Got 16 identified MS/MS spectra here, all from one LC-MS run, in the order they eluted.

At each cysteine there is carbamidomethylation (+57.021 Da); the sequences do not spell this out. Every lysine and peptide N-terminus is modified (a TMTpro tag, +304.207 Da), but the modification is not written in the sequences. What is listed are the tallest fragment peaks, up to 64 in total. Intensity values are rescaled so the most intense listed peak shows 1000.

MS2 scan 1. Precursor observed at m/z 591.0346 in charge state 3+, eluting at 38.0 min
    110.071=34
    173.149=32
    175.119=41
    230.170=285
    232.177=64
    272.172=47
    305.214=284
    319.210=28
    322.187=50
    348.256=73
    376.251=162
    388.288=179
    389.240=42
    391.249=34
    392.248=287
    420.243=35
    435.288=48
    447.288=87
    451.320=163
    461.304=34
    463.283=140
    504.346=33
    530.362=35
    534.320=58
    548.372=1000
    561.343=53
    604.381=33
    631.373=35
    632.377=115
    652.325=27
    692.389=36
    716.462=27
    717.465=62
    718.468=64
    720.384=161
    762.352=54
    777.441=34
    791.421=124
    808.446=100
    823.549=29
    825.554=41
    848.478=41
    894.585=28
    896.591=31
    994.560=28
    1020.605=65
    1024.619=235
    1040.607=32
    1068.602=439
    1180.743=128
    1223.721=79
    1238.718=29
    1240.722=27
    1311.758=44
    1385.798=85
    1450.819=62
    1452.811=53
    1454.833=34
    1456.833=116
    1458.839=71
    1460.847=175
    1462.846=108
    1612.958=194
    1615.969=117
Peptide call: AASGEAKPK [0.99]
Fragment matches:
* 451.320 = y1 +K
* 548.372 = y2 +P
* 1180.743 = y5 +EAK
* 376.251 = b1 +A
* 447.288 = b2 +A
* 534.320 = b3 +S
* 720.384 = b5 +GE
* 791.421 = b6 +A
* 1223.721 = b7 +K
* 530.362 = y2-H2O
* 348.256 = a1
* 692.389 = a5
* 305.214 = tag ion

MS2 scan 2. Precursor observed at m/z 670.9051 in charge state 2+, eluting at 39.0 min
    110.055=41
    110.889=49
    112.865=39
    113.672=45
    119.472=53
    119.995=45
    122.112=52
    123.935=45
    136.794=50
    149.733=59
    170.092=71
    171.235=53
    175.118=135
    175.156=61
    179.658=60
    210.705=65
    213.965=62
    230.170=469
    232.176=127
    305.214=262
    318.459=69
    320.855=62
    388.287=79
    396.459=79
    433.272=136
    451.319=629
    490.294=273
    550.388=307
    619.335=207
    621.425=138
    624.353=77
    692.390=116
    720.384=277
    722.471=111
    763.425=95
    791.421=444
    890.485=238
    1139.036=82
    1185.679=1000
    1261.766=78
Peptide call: GQETAVK [0.98]
Fragment matches:
* 451.319 = y1 +K
* 550.388 = y2 +V
* 621.425 = y3 +A
* 722.471 = y4 +T
* 490.294 = b2 +GQ
* 619.335 = b3 +E
* 720.384 = b4 +T
* 791.421 = b5 +A
* 890.485 = b6 +V
* 692.390 = a4
* 763.425 = a5
* 305.214 = tag ion

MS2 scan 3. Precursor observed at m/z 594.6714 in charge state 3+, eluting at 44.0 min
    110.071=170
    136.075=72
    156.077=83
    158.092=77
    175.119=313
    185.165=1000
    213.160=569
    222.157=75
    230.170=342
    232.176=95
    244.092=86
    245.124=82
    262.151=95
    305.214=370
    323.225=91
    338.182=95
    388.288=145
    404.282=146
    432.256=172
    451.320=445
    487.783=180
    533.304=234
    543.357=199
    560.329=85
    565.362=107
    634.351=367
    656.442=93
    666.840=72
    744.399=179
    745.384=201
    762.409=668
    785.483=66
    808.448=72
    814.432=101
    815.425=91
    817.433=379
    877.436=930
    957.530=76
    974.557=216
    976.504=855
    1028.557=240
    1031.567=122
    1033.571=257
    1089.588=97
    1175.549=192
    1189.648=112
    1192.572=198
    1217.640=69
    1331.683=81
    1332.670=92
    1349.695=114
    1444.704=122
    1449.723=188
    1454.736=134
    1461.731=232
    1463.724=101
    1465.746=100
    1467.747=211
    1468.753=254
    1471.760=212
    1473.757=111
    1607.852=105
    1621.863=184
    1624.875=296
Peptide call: VRIEGDNENK [0.90]
Fragment matches:
* 451.320 = y1 +K
* 565.362 = y2 +N
* 808.448 = y4 +NE
* 404.282 = b1 +V
* 974.557 = b6
* 487.783 = b6(2+)
* 1217.640 = b8 +NE
* 1331.683 = b9 +N
* 543.357 = b2-NH3
* 656.442 = b3-NH3
* 785.483 = b4-NH3
* 957.530 = b6-NH3
* 1189.648 = a8
* 305.214 = tag ion

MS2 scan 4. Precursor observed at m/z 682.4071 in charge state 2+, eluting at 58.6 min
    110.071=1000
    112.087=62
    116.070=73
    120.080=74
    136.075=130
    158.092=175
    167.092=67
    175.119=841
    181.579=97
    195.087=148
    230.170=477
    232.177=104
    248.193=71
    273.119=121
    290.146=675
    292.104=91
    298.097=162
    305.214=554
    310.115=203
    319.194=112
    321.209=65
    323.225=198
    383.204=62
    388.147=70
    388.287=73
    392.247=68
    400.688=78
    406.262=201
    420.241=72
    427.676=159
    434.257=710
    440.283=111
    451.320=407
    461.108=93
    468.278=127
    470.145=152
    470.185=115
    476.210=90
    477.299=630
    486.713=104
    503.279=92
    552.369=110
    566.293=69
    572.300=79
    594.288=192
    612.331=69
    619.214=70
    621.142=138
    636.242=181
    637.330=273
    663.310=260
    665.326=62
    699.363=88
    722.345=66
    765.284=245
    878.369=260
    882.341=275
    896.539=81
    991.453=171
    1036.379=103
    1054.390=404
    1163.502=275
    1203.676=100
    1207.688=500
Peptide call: YGSSLTK [0.90]
Fragment matches:
* 451.320 = y1 +K
* 552.369 = y2 +T
* 896.539 = y6
* 468.278 = b1 +Y
* 612.331 = b3 +GS
* 699.363 = b4 +S
* 440.283 = a1
* 136.075 = Imm-Y
* 305.214 = tag ion

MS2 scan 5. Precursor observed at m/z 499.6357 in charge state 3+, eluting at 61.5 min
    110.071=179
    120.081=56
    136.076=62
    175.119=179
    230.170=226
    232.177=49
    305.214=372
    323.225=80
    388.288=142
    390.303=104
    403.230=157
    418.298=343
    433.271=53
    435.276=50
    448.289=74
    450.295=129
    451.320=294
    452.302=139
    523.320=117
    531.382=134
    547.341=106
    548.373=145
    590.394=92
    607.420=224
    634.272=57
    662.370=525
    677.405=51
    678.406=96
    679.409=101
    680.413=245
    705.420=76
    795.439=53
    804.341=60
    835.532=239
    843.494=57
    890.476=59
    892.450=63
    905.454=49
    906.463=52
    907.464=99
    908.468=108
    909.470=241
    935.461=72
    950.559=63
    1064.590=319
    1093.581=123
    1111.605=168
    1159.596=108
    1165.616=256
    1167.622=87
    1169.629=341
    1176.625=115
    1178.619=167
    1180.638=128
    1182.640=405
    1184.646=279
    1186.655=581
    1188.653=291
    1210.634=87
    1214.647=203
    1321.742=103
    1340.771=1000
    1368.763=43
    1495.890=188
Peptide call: LEDIDRK [0.98]
Fragment matches:
* 451.320 = y1 +K
* 607.420 = y2 +R
* 835.532 = y4 +ID
* 950.559 = y5 +D
* 418.298 = b1 +L
* 547.341 = b2 +E
* 662.370 = b3 +D
* 890.476 = b5 +ID
* 590.394 = y2-NH3
* 705.420 = y3-NH3
* 390.303 = a1
* 305.214 = tag ion

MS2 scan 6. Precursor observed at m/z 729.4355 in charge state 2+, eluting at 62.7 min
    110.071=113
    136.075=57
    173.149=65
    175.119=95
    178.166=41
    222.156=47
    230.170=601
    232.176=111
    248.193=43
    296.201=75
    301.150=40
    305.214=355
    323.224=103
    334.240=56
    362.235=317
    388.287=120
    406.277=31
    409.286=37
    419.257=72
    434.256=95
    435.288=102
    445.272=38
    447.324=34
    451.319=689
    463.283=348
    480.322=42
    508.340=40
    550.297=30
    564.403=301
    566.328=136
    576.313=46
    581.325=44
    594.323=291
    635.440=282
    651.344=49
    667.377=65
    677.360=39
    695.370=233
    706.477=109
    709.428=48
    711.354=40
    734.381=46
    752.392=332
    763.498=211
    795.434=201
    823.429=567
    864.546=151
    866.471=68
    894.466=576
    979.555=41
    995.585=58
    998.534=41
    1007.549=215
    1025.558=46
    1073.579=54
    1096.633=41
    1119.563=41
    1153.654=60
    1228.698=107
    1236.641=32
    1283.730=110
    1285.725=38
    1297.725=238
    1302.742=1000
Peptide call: GTMTGAALK [0.99]
Fragment matches:
* 451.319 = y1 +K
* 564.403 = y2 +L
* 635.440 = y3 +A
* 706.477 = y4 +A
* 763.498 = y5 +G
* 864.546 = y6 +T
* 995.585 = y7 +M
* 1096.633 = y8 +T
* 362.235 = b1 +G
* 463.283 = b2 +T
* 594.323 = b3 +M
* 695.370 = b4 +T
* 752.392 = b5 +G
* 823.429 = b6 +A
* 894.466 = b7 +A
* 1007.549 = b8 +L
* 445.272 = b2-H2O
* 576.313 = b3-H2O
* 677.360 = b4-H2O
* 734.381 = b5-H2O
* 334.240 = a1
* 435.288 = a2
* 566.328 = a3
* 667.377 = a4
* 795.434 = a6
* 866.471 = a7
* 979.555 = a8
* 301.150 = int. TGAA
* 305.214 = tag ion

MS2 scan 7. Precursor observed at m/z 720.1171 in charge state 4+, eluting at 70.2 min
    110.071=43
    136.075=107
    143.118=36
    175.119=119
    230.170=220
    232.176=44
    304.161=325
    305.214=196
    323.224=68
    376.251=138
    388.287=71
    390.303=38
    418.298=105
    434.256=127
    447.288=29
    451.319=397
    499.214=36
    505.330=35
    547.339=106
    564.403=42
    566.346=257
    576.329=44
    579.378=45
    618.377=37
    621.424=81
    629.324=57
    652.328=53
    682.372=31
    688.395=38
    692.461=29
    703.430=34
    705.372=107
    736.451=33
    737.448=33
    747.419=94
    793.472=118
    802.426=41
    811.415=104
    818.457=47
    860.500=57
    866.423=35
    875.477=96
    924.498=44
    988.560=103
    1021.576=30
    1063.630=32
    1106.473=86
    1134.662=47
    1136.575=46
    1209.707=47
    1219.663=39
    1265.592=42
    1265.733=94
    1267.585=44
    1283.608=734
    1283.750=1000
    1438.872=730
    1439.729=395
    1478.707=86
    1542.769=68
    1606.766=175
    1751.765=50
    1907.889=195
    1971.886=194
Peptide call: AM(ox)EVDERPTEQYSDIGGLDK [0.99]
Fragment matches:
* 451.319 = y1 +K
* 566.346 = y2 +D
* 736.451 = y4 +GL
* 793.472 = y5 +G
* 1021.576 = y7 +DI
* 376.251 = b1 +A
* 652.328 = b3 +M(ox)E
* 866.423 = b5 +VD
* 1478.707 = b10
* 1606.766 = b11 +Q
* 1971.886 = b14 +YSD
* 802.426 = b5-CH4SO
* 1542.769 = b11-CH4SO
* 1907.889 = b14-CH4SO
* 136.075 = Imm-Y
* 305.214 = tag ion

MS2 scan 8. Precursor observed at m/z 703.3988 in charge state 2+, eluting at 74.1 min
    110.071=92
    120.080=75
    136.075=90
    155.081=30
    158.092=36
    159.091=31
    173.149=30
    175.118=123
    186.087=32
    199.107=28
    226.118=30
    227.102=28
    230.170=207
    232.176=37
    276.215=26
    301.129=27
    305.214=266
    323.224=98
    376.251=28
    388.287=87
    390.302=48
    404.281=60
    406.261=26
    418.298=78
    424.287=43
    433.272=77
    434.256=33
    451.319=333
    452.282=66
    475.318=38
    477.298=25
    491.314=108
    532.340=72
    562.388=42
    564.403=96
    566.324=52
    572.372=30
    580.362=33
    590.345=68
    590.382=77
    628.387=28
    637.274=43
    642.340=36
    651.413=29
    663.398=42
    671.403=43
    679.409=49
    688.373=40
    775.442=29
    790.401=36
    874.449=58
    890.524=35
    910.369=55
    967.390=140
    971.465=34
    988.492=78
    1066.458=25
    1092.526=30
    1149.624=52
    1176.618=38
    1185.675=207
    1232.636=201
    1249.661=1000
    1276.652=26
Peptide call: INWGQSQLR [0.90]
Fragment matches:
* 175.118 = y1 +R
* 688.373 = y6
* 874.449 = y7 +W
* 988.492 = y8 +N
* 418.298 = b1 +I
* 532.340 = b2 +N
* 775.442 = b4 +WG
* 158.092 = y1-NH3
* 971.465 = y8-NH3
* 390.302 = a1
* 159.091 = Imm-W
* 305.214 = tag ion

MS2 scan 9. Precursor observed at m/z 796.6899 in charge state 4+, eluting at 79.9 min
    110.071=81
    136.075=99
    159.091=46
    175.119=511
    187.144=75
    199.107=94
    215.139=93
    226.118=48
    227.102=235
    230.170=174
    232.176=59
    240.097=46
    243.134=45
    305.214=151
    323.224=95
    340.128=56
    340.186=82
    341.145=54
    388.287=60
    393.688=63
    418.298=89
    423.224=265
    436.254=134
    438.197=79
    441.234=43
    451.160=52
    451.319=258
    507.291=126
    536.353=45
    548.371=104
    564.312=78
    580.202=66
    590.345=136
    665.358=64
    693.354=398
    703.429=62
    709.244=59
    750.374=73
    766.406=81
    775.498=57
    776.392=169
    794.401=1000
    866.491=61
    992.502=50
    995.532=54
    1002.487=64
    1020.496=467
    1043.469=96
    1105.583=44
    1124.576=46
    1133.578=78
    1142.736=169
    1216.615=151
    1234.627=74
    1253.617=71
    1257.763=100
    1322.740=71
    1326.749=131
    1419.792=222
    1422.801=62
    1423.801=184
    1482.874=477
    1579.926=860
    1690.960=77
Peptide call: MAGETPELTLEQPPQDASTKK [0.99]
Fragment matches:
* 451.319 = y1 +K
* 536.353 = y4(2+) +STK
* 1142.736 = y5 +A
* 1257.763 = y6 +D
* 1482.874 = y8 +PQ
* 1579.926 = y9 +P
* 436.254 = b1 +M
* 507.291 = b2 +A
* 564.312 = b3 +G
* 693.354 = b4 +E
* 794.401 = b5 +T
* 1020.496 = b7 +PE
* 1133.578 = b8 +L
* 1234.627 = b9 +T
* 1690.960 = y10-NH3
* 776.392 = b5-H2O
* 1002.487 = b7-H2O
* 1216.615 = b9-H2O
* 665.358 = a4
* 766.406 = a5
* 992.502 = a7
* 1105.583 = a8
* 187.144 = int. LT-CO
* 199.107 = int. TP
* 215.139 = int. LT
* 226.118 = int. QP
* 227.102 = int. PE
* 243.134 = int. EL
* 340.186 = int. PEL
* 341.145 = int. PQD
* 438.197 = int. PPQD
* 441.234 = int. TPEL
* 305.214 = tag ion

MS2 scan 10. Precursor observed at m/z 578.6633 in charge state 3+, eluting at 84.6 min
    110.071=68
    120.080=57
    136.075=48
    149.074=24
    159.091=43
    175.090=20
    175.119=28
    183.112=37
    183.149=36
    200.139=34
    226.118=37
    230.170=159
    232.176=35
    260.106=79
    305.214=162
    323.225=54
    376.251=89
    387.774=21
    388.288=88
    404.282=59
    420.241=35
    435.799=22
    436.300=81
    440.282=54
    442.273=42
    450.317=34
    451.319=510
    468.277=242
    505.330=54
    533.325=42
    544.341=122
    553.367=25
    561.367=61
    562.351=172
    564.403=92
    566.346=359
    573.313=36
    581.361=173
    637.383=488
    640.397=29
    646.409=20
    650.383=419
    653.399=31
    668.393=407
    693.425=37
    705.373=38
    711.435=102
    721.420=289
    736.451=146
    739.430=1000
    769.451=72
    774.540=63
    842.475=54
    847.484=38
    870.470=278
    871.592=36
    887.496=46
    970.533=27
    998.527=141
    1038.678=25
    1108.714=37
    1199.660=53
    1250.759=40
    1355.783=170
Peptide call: YLSAMQVADK [0.99]
Fragment matches:
* 451.319 = y1 +K
* 566.346 = y2 +D
* 637.383 = y3 +A
* 736.451 = y4 +V
* 468.277 = b1 +Y
* 581.361 = b2 +L
* 668.393 = b3 +S
* 739.430 = b4 +A
* 870.470 = b5 +M
* 998.527 = b6 +Q
* 847.484 = y5-NH3
* 650.383 = b3-H2O
* 721.420 = b4-H2O
* 440.282 = a1
* 553.367 = a2
* 640.397 = a3
* 711.435 = a4
* 842.475 = a5
* 970.533 = a6
* 260.106 = int. MQ
* 136.075 = Imm-Y
* 305.214 = tag ion

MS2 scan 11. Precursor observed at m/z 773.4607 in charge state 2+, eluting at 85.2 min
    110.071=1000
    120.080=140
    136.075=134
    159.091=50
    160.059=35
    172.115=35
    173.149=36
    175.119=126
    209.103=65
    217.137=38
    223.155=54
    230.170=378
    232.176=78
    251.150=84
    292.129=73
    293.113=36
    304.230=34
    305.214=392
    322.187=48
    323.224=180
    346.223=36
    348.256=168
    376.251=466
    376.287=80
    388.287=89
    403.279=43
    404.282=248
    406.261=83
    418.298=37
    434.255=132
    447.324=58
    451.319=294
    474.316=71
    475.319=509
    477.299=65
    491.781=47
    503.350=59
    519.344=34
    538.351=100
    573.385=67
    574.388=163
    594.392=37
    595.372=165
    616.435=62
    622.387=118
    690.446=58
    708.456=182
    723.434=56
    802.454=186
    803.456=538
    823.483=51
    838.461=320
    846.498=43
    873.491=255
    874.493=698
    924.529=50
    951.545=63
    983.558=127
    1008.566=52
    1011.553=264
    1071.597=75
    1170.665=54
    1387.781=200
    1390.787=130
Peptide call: AVFTDLGSK [0.99]
Fragment matches:
* 451.319 = y1 +K
* 538.351 = y2 +S
* 595.372 = y3 +G
* 708.456 = y4 +L
* 823.483 = y5 +D
* 924.529 = y6 +T
* 1071.597 = y7 +F
* 1170.665 = y8 +V
* 376.251 = b1 +A
* 475.319 = b2 +V
* 622.387 = b3 +F
* 723.434 = b4 +T
* 838.461 = b5 +D
* 951.545 = b6 +L
* 1008.566 = b7 +G
* 690.446 = y4-H2O
* 346.223 = y4-NH3(2+)
* 348.256 = a1
* 447.324 = a2
* 594.392 = a3
* 120.080 = Imm-F
* 305.214 = tag ion

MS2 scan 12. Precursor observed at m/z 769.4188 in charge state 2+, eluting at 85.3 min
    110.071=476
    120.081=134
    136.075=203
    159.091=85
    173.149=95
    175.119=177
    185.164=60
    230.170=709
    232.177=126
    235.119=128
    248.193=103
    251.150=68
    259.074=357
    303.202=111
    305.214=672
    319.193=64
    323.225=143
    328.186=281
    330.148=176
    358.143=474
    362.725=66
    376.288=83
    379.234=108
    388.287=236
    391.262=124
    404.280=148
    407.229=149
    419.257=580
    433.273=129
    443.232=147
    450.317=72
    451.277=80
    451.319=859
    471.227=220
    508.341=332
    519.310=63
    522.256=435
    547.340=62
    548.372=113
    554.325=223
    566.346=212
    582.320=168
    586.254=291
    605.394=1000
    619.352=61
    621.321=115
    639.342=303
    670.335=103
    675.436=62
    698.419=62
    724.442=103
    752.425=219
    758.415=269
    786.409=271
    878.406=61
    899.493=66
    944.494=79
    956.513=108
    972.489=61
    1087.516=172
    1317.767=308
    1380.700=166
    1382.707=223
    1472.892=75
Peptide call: NYGFWDK [0.99]
Fragment matches:
* 451.319 = y1 +K
* 566.346 = y2 +D
* 752.425 = y3 +W
* 899.493 = y4 +F
* 956.513 = y5 +G
* 419.257 = b1 +N
* 582.320 = b2 +Y
* 639.342 = b3 +G
* 786.409 = b4 +F
* 972.489 = b5 +W
* 1087.516 = b6 +D
* 391.262 = a1
* 554.325 = a2
* 758.415 = a4
* 944.494 = a5
* 120.081 = Imm-F
* 136.075 = Imm-Y
* 159.091 = Imm-W
* 305.214 = tag ion

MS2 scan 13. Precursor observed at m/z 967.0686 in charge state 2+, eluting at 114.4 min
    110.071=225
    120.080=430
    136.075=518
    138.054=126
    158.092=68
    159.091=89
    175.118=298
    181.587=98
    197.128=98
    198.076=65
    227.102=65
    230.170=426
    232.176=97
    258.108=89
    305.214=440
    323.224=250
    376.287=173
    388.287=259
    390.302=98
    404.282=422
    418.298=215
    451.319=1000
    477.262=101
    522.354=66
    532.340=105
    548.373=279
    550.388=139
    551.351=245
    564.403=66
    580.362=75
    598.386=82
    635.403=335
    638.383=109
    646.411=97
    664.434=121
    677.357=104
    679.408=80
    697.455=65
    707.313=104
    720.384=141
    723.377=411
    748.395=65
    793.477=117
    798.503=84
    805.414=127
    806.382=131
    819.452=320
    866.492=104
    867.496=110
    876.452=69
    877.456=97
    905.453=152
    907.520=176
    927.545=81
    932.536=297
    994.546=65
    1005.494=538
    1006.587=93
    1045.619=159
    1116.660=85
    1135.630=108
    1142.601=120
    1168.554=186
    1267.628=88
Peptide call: VFLENVETFVK [0.99]
Fragment matches:
* 451.319 = y1 +K
* 550.388 = y2 +V
* 697.455 = y3 +F
* 798.503 = y4 +T
* 927.545 = y5 +E
* 404.282 = b1 +V
* 551.351 = b2 +F
* 664.434 = b3 +L
* 793.477 = b4 +E
* 907.520 = b5 +N
* 1006.587 = b6 +V
* 1135.630 = b7 +E
* 376.287 = a1
* 120.080 = Imm-F
* 305.214 = tag ion

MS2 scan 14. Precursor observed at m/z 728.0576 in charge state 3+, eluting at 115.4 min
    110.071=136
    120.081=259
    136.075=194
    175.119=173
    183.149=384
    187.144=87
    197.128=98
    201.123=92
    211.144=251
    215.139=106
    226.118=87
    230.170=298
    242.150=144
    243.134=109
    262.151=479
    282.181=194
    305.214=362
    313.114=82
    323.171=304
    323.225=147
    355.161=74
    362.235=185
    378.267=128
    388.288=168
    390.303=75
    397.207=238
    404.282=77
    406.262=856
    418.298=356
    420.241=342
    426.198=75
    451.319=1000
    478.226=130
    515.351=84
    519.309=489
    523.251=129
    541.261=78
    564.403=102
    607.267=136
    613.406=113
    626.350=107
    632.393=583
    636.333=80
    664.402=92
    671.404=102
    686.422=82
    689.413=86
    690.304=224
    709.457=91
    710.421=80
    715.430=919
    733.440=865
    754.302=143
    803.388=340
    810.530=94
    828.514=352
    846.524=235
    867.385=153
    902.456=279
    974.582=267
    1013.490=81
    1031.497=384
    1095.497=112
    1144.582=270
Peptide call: DVLTLQLEVLM(ox)ETDSR [0.99]
Fragment matches:
* 175.119 = y1 +R
* 262.151 = y2 +S
* 478.226 = y4 +TD
* 607.267 = y5 +E
* 754.302 = y6 +M(ox)
* 867.385 = y7 +L
* 1095.497 = y9 +EV
* 420.241 = b1 +D
* 519.309 = b2 +V
* 632.393 = b3 +L
* 733.440 = b4 +T
* 846.524 = b5 +L
* 974.582 = b6 +Q
* 690.304 = y6-CH4SO
* 803.388 = y7-CH4SO
* 902.456 = y8-CH4SO
* 1031.497 = y9-CH4SO
* 1144.582 = y10-CH4SO
* 715.430 = b4-H2O
* 828.514 = b5-H2O
* 305.214 = tag ion

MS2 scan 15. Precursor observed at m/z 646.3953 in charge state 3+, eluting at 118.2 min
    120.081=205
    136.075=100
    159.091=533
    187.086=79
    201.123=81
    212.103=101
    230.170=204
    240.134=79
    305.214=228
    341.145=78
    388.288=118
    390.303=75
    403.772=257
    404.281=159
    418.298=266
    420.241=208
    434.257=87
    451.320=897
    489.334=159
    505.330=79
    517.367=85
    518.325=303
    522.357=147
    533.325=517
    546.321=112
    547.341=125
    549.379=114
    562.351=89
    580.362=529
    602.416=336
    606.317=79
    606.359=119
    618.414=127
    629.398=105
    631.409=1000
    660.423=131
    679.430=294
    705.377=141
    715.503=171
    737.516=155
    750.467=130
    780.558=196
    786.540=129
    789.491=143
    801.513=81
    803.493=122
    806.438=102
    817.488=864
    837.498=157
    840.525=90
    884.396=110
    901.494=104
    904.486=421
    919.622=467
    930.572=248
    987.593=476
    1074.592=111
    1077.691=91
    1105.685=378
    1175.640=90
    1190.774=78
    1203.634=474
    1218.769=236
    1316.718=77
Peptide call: VNIWLGLSAVEK [0.99]
Fragment matches:
* 451.320 = y1 +K
* 580.362 = y2 +E
* 679.430 = y3 +V
* 750.467 = y4 +A
* 837.498 = y5 +S
* 404.281 = b1 +V
* 518.325 = b2 +N
* 631.409 = b3 +I
* 817.488 = b4 +W
* 930.572 = b5 +L
* 987.593 = b6 +G
* 562.351 = y2-H2O
* 789.491 = a4
* 201.123 = int. LS
* 159.091 = Imm-W
* 305.214 = tag ion

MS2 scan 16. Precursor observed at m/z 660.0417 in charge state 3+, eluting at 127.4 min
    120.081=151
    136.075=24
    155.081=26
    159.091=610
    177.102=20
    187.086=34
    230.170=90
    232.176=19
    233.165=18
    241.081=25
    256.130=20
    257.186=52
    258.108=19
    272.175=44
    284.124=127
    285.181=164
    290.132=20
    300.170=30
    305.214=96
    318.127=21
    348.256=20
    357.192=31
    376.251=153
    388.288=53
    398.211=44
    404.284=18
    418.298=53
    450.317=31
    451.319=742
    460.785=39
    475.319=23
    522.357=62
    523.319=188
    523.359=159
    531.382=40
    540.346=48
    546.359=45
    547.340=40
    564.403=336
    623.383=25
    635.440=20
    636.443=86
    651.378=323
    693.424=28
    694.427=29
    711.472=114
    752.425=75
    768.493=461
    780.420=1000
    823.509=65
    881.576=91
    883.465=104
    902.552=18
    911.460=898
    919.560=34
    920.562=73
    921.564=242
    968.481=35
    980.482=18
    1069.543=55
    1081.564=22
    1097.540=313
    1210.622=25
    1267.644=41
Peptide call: AFQEMWLGFLK [0.99]
Fragment matches:
* 451.319 = y1 +K
* 564.403 = y2 +L
* 711.472 = y3 +F
* 768.493 = y4 +G
* 881.576 = y5 +L
* 376.251 = b1 +A
* 523.319 = b2 +F
* 651.378 = b3 +Q
* 780.420 = b4 +E
* 911.460 = b5 +M
* 1097.540 = b6 +W
* 1210.622 = b7 +L
* 1267.644 = b8 +G
* 348.256 = a1
* 623.383 = a3
* 752.425 = a4
* 883.465 = a5
* 1069.543 = a6
* 258.108 = int. QE
* 272.175 = int. WL-CO
* 290.132 = int. MW-CO
* 300.170 = int. WL
* 318.127 = int. MW
* 357.192 = int. WLG
* 120.081 = Imm-F
* 159.091 = Imm-W
* 305.214 = tag ion

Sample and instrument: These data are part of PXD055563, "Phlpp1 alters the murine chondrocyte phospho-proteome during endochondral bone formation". The biological material was derived from Mus musculus. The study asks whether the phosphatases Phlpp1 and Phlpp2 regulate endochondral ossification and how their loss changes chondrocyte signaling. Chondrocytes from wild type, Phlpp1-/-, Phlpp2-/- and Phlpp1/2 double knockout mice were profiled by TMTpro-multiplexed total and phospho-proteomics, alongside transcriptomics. The sample: material: chondrocytes; extract: total protein (unenriched); fraction: 01. Proteins were cut into peptides with trypsin. Data acquired on Orbitrap Fusion Lumos.